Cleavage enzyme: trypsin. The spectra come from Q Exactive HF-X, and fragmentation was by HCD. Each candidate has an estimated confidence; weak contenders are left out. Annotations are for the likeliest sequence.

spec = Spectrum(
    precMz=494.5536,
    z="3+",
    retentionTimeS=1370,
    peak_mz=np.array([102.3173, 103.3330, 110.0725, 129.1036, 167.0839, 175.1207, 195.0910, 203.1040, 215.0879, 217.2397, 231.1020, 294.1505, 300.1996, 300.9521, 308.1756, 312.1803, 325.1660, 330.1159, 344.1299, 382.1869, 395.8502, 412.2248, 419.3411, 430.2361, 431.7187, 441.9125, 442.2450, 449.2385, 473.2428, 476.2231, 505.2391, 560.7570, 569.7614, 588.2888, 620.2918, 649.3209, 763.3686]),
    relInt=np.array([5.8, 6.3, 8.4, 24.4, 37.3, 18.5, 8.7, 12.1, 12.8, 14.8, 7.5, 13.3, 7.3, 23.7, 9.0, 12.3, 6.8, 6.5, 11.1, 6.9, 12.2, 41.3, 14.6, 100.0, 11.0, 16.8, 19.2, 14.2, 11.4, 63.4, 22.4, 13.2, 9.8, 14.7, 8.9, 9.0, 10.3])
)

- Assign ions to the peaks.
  {"immonium H": 110.0725, "y_1": 175.1207, "a_2": 215.0879, "y_2": 312.1803, "y_5^2+": 325.1660, "b_3": 344.1299, "y_6^2+": 382.1869, "y_7^2+": 431.7187, "y_3": 449.2385, "y_8-CH4SO^2+": 473.2428, "y_8^2+": 505.2391, "y_9-H2O^2+": 560.7570, "y_9^2+": 569.7614, "y_10-CH4SO^2+": 588.2888, "y_10^2+": 620.2918, "y_5": 649.3209, "y_6": 763.3686}

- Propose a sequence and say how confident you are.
  [-17.0265]-QMTEM[+15.9949]VNAEHHR (99%)

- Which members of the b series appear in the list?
  b3.

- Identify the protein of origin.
  DAK2 domain-containing protein (RAK27_17205, A0AAW9K3M9, Carnobacterium maltaromaticum), residues 219 to 230.

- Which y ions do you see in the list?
  y1, y2, y3, y5, y6, y7, y8, y9 and y10.